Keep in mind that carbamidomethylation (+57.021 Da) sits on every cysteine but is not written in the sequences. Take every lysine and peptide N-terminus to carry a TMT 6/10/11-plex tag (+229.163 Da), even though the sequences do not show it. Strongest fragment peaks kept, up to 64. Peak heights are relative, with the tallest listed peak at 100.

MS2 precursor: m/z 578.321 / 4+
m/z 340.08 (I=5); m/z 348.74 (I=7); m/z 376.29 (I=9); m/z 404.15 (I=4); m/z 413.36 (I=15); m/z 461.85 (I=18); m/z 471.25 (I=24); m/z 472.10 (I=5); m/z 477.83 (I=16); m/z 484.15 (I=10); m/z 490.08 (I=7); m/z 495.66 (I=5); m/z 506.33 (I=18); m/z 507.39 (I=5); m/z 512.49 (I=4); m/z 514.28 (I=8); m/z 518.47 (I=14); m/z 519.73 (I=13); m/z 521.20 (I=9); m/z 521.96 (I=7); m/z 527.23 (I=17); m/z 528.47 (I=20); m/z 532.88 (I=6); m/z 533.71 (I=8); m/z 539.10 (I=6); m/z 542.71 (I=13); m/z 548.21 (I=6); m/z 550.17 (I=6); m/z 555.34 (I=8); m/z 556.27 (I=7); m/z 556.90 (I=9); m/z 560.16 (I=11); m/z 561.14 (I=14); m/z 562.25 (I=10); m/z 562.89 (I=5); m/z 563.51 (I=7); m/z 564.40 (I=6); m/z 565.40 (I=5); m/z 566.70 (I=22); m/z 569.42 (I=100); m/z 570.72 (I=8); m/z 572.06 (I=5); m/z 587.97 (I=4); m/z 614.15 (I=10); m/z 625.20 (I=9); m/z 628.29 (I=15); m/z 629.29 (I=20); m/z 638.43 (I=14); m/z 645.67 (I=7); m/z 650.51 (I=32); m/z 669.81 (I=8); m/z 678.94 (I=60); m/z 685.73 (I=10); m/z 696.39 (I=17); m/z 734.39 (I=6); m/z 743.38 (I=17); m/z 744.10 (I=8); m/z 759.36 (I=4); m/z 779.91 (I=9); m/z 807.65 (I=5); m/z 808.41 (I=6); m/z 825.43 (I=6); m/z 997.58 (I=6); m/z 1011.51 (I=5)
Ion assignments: y_1 = 376.29, y_5(2+) = 461.85, b_3 = 471.25, b_3 13C = 472.10, b_8(2+) = 477.83, b_9(2+) = 506.33, y_6(2+) = 518.47, b_10(2+) = 587.97, y_14(3+) = 614.15, b_5 = 625.20, b_11-H2O(2+) = 629.29, b_11(2+) = 638.43, y_8(2+) = 650.51, y_9(2+) = 678.94, b_6 = 696.39, y_10(2+) or b_13-H2O(2+) = 743.38, b_7 = 825.43, b_9 = 1011.51
Putative peptide: AGLPGAEEGYTLDQFRK [0.99]
Mods: only the fixed ones
Formula: C98[13C]8H166N24[15N]2O31
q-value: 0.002
Protein: Mannonate dehydratase (uxuA, Q8XEG9)
Observed mass: 2309.255 Da
Peptide ends: one end was not made by the enzyme
Residues the ladder does not order: A1-L3, P4-G5, D13-R16

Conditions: Taxonomy: Escherichia coli. Sample details: strain: DH5-alpha; material: cell lysate digest; medium: LB broth. Digestion of the proteins employed trypsin. Spectra were recorded on Orbitrap Fusion using CID fragmentation. Low-resolution MS/MS; allow 0.5 m/z on fragment masses.